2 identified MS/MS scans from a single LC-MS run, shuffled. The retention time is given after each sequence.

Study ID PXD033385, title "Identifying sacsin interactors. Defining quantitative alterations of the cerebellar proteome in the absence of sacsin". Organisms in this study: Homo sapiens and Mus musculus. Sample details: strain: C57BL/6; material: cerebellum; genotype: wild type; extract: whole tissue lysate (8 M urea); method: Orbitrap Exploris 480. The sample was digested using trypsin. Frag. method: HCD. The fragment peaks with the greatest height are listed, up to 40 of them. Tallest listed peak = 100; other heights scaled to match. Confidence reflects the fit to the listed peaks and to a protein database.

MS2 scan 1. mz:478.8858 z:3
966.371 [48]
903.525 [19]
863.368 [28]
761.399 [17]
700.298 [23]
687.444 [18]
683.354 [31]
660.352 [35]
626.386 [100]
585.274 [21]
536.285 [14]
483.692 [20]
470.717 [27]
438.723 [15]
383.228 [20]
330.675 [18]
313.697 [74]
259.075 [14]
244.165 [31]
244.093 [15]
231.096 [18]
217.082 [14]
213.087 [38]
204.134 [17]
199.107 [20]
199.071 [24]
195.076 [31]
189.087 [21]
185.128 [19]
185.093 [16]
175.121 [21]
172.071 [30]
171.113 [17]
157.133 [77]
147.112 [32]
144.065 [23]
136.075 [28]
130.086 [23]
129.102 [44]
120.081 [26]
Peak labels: 175.121 -> y1 +R, 585.274 -> y5, 700.298 -> y6 +D, 863.368 -> y7 +Y, 966.371 -> y8 +C, 483.692 -> y8²⁺, 185.128 -> b2 +AL, 157.133 -> a2, 136.075 -> immonium Y
Proposed peptides:
1. ALGNICYDSHEGR (confidence 0.99)
RT (min): 27.2

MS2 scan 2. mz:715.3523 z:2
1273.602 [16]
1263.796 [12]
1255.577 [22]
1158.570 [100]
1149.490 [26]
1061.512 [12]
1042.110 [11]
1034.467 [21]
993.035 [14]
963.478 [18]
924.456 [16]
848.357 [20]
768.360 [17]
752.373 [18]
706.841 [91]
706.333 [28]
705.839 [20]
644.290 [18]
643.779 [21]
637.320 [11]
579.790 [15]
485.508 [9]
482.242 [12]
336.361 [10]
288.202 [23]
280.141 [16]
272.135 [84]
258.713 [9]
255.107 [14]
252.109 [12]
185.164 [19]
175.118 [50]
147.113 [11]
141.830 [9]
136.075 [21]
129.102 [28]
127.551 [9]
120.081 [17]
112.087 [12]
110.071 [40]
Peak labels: 175.118 -> y1 +R, 637.320 -> y5, 924.456 -> y8 +LAC, 1061.512 -> y9 +H, 1158.570 -> y10 +P, 579.790 -> y10²⁺, 1273.602 -> y11 +D, 272.135 -> b2 +RD, 963.478 -> b9, 482.242 -> b9²⁺, 1255.577 -> b11 +YE, 255.107 -> b2-NH3, 706.333 -> prec-H2O²⁺, 706.841 -> prec-NH3²⁺, 110.071 -> immonium H, 112.087 -> immonium R-NH3, 136.075 -> immonium Y
Proposed peptides:
1. RDPHLACVAYER (confidence 0.99)
RT (min): 23.5